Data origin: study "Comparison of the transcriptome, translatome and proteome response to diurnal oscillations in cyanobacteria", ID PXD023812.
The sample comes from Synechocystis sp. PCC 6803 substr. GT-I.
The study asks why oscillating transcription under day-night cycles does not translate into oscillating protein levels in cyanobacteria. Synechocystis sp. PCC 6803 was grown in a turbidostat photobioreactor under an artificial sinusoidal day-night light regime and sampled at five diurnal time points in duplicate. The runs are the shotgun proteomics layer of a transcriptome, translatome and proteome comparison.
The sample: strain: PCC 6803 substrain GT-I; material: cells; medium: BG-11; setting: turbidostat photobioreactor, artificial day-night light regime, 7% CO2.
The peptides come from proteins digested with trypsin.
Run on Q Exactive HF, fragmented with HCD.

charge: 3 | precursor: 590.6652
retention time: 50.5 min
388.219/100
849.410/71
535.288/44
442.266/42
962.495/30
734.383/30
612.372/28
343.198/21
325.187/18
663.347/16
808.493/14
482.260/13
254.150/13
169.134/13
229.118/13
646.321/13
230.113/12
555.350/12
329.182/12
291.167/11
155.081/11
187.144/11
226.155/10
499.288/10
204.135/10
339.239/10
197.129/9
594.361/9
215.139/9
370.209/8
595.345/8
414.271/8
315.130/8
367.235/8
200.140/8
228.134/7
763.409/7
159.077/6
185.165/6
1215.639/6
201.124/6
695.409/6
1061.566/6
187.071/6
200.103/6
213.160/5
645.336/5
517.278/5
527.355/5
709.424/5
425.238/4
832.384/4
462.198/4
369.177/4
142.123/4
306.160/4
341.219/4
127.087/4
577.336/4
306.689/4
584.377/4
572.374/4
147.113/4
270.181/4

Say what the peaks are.
y1 at 147.113, y2 at 204.135, y3 at 291.167, y4 at 388.219, y5 at 535.288, y6 at 663.347, y7 at 734.383, y8 at 849.410, y9 at 962.495, y10 at 1061.566, y12 at 1215.639, b2 at 215.139, b3 at 343.198, b4 at 442.266, b5 at 555.350, b6 at 612.372, b7 at 709.424, b8 at 808.493, y4-H2O at 370.209, y5-H2O at 517.278, y6-H2O at 645.336, y6-NH3 at 646.321, y8-NH3 at 832.384, b2-H2O at 197.129, b3-H2O at 325.187, b4-NH3 at 425.238, b6-H2O at 594.361, b6-NH3 at 595.345, a2 at 187.144, a4 at 414.271, a5 at 527.355, a6 at 584.377, internal-GP-CO at 127.087, internal-GP at 155.081, internal-DA-CO at 159.077, internal-VI-CO at 185.165, internal-DA at 187.071, internal-AQ at 200.103, internal-QV-CO at 200.140, internal-ID-CO at 201.124, internal-VI at 213.160, internal-QV at 228.134, internal-ID at 229.118, internal-TQ at 230.113, internal-GPV at 254.150, internal-VIG at 270.181, internal-DAQ at 315.130, internal-TQV at 329.182, internal-QVI at 341.219, internal-VIGP at 367.235, internal-DAQF at 462.198

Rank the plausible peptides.
ITQVIGPVIDAQFPSGK
Reliability: secure

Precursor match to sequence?
Calculated m/z: 590.6647; error: +0.8 ppm.